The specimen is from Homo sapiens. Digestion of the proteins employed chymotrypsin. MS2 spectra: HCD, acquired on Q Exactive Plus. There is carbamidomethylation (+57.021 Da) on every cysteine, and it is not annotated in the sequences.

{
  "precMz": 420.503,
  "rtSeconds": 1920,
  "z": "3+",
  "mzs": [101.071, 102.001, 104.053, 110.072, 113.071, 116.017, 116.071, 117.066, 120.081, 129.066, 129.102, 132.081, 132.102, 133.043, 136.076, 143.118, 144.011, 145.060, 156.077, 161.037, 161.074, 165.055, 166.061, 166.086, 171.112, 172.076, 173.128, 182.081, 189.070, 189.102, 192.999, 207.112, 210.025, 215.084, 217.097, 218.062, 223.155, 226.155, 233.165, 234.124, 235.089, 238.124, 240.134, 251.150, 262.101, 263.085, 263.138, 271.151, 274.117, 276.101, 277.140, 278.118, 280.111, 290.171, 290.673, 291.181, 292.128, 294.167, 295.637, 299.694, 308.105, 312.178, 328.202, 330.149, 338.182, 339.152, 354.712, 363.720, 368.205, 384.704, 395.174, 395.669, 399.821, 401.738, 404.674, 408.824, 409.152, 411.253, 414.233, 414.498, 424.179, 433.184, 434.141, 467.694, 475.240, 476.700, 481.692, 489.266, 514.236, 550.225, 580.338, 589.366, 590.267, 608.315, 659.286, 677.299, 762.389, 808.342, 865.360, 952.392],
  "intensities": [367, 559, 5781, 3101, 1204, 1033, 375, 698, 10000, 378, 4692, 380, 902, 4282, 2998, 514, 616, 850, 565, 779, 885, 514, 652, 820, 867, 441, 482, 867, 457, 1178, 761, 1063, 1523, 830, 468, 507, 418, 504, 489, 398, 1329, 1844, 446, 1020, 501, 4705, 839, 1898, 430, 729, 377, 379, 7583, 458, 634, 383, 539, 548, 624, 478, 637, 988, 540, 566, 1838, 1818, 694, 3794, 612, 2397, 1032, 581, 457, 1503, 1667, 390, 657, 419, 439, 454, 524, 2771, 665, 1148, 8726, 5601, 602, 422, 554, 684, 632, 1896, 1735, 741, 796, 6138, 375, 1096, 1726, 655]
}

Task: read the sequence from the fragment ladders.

A precursor at m/z 420.503 with charge 3+ means a neutral mass of 1258.487 Da.

The y ions, taken from the C-terminus, build up from water plus a proton (19.018):
y1 182.081: +163.063 = Y
y2 338.182: +156.101 = R
y3 475.240: +137.058 = H
y4 590.267: +115.027 = D
y5 677.299: +87.032 = S
y6 808.342: +131.043 = M
y7 865.360: +57.018 = G
y8 952.392: +87.032 = S
Mass difference, last y ion to MH+: 307.10 = a gap that may be C(+57.02) + F (this step gives no order)

Reading, N- to C-terminus: <307.10>SGMSDHRY (unresolved stretches are given as masses).

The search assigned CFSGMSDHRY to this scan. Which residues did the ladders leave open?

C[Carbamidomethyl]F weighs 307.099, for the gap of 307.10.
Calculated mass 1258.486 Da; observed 1258.487 Da.

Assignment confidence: 0.99
Ion assignments: 104.053 M immonium, 110.072 H immonium, 117.066 internal SG-CO, 120.081 F immonium, 133.043 a1, 136.076 Y immonium, 145.060 internal SG, 161.074 internal GM-CO, 182.081 y1, 189.070 internal GM, 238.124 y3++, 274.117 internal FSG-H2O, 276.101 internal SGM, 280.111 a2, 292.128 internal FSG, 294.167 internal HR, 295.637 y4++, 308.105 b2, 330.149 y5-H2O++, 338.182 y2, 339.152 y5++, 395.669 y6-H2O++, 404.674 y6++, 414.498 p-H2O+++, 424.179 y7-H2O++, 433.184 y7++, 467.694 y8-H2O++, 475.240 y3, 476.700 y8++, 590.267 y4, 659.286 y5-H2O, 677.299 y5, 808.342 y6, 865.360 y7, 952.392 y8